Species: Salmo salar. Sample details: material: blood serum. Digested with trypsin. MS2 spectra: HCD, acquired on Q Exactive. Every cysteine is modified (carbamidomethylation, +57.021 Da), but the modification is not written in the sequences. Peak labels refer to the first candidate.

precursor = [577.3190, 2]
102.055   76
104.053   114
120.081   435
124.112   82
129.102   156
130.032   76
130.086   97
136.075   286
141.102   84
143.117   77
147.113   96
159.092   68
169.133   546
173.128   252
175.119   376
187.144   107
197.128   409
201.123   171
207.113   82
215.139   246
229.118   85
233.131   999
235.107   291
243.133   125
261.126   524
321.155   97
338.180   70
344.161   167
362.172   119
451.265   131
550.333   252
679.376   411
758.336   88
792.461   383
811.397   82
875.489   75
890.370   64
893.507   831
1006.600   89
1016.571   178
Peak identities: a2 233.131 | y7 893.507 | b2 261.126 | y5 679.376 | b2-CH4SO 197.128 | y6 792.461 | y1 175.119 | Imm-Y 136.075 | y4 550.333 | internal-LT 215.139 | internal-EV-CO 201.123 | b3-H2O 344.161 | y3 451.265 | internal-IE 243.133 | b3 362.172 | Imm-M 104.053 | internal-LT-CO 187.144 | y2-NH3 321.155 | y8 1006.600 | internal-EV 229.118 | Imm-E 102.055 | y7-H2O 875.489 | y2 338.180
Proposed peptide: M[Oxidation]LTIEVLYR
Match confidence: 99%
Modified residues: oxidation on M1
Elemental formula: C52H88N12O15S
Precursor mass error: +1.9 ppm
Matched intensity: 69%
Bond coverage: 8 of 8
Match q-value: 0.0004
Precursor neutral mass: 1152.623 Da
Order not fixed by the main ion series: none